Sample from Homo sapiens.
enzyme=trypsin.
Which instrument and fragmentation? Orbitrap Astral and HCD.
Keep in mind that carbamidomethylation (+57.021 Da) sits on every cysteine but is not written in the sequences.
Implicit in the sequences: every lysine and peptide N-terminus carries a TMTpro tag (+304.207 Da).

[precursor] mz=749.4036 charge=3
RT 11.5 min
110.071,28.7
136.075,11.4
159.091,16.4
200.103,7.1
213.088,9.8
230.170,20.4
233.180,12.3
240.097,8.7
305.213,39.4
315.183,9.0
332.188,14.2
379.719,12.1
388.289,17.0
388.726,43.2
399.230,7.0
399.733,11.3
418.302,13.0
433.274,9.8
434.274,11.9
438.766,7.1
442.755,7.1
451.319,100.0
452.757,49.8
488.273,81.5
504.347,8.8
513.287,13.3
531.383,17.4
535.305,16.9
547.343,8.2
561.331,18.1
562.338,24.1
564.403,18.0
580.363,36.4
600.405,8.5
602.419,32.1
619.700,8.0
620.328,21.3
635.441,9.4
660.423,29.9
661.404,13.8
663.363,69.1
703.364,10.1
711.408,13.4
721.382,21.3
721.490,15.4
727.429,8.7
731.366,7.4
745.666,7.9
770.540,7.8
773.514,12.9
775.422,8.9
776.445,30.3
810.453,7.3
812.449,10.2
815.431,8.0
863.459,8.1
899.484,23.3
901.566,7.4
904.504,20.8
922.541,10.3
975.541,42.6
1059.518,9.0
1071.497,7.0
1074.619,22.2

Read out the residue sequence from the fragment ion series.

Precursor m/z = 749.4036, charge = 3+, neutral mass = 2245.189 Da.

y-ion series, C-terminus onward, starting at 19.018 (water plus a proton):
y1 451.319: +432.301 = K(+304.21)
y2 580.363: +129.044 = E
y3 711.408: +131.045 = M
y4 812.449: +101.041 = T
y5 899.484: +87.035 = S
y6 1059.518: +160.034 = C(+57.02)
From the end of the y ladder to the whole peptide (MH+): 1186.68 = unidentified residues

The b ions, taken from the N-terminus, build up from a proton (1.007):
b2 535.305: +534.298 = possibly E + T, or M + V, after taking off the terminal +304.21 (order not shown)
b3 663.363: +128.058 = Q
b4 776.445: +113.082 = L/I
b5 904.504: +128.059 = Q
b6 975.541: +71.037 = A
b7 1074.619: +99.078 = V

Across the two ladders, b 1074.619 to the complement of y 1059.518: 113.07 = L/I

Result: <gap 534.298>QLQAVLCSTMEK, incomplete where a mass is shown. L = Leu or Ile.

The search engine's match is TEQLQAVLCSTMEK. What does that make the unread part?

534.298 = (+304.21)-TE (calculated 534.297)
Total: 2245.194 Da calculated, 2245.189 Da from the precursor.

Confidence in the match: high
Marked peaks: 451.32: y1, 580.36: y2, 711.41: y3, 812.45: y4, 899.48: y5, 1059.52: y6, 535.31: b2, 663.36: b3, 776.45: b4, 904.50: b5, 975.54: b6, 1074.62: b7, 305.21: whole tag